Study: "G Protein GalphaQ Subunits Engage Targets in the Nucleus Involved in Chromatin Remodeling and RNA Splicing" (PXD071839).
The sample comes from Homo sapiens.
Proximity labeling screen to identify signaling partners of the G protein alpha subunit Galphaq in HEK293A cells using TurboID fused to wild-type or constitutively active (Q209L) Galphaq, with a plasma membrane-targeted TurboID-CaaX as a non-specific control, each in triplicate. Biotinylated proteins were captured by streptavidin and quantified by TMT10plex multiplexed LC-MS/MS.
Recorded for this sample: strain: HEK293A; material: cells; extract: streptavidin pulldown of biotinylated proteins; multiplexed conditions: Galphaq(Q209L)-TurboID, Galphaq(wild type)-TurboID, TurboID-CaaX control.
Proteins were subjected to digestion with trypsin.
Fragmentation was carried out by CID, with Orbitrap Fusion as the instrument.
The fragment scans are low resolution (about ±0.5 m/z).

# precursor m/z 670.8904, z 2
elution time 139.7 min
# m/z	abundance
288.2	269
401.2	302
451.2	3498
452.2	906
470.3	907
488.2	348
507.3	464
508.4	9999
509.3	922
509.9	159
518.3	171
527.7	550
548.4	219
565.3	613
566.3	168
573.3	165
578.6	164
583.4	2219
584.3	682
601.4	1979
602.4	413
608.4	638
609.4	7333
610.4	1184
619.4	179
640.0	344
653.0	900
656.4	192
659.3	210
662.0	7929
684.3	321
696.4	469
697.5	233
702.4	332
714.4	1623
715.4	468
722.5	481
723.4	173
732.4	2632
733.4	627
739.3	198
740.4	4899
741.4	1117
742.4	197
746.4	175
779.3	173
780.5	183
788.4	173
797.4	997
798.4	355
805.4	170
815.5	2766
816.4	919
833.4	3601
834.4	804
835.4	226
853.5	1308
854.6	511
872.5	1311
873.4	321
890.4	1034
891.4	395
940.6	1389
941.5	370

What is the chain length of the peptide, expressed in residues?
10 residues long.

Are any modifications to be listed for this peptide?
Yes, this peptide has a TMTpro tag on K10.

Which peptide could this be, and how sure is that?
SSLLSLMTGK(+304.21)
Probability correct: 0.99

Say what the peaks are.
451.2,y1
508.4,y2
609.4,y3
740.4,y4
853.5,y5
940.6,y6
288.2,b3
401.2,b4
488.2,b5
601.4,b6
732.4,b7
833.4,b8
890.4,b9
722.5,y4-H2O
470.3,b5-H2O
583.4,b6-H2O
714.4,b7-H2O
815.5,b8-H2O
872.5,b9-H2O
662.0,precursor-H2O++
452.2,y1 iso1
509.3,y2 iso1
584.3,b6-H2O iso1
602.4,b6 iso1
610.4,y3 iso1
715.4,b7-H2O iso1
733.4,b7 iso1
741.4,y4 iso1
816.4,b8-H2O iso1
834.4,b8 iso1
854.6,y5 iso1
873.4,b9-H2O iso1
891.4,b9 iso1
941.5,y6 iso1

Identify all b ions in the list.
b3, b4, b5, b6, b7, b8 and b9.

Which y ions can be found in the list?
y1, y2, y3, y4, y5 and y6.

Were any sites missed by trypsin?
Missed sites: 0.

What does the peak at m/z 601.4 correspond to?
The ion at m/z 601.4 is b6, corresponding to the first 6 residues (SSLLSL), charge 1+.